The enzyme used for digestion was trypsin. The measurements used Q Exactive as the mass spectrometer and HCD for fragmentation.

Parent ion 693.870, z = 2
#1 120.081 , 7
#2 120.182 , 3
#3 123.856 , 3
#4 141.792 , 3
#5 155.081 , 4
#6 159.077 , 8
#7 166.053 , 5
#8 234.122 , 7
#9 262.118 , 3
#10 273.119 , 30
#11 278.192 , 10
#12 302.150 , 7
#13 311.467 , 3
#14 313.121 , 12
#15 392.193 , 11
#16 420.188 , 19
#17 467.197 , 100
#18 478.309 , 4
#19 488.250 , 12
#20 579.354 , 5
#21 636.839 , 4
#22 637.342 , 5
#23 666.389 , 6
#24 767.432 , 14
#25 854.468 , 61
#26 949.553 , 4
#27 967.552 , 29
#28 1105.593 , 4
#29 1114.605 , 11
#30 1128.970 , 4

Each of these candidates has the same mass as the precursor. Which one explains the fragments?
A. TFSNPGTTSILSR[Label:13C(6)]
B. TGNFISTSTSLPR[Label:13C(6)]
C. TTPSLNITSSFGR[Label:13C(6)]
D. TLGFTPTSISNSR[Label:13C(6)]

B: TGNFISTSTSLPR[Label:13C(6)].

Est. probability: 99%
Annotated peaks: 120.081 immonium F, 159.077 b(2), 234.122 internal NF-CO, 262.118 internal NF, 273.119 b(3), 278.192 y(2), 392.193 a(4), 420.188 b(4), 478.309 y(4), 579.354 y(5), 666.389 y(6), 767.432 y(7), 854.468 y(8), 967.552 y(9)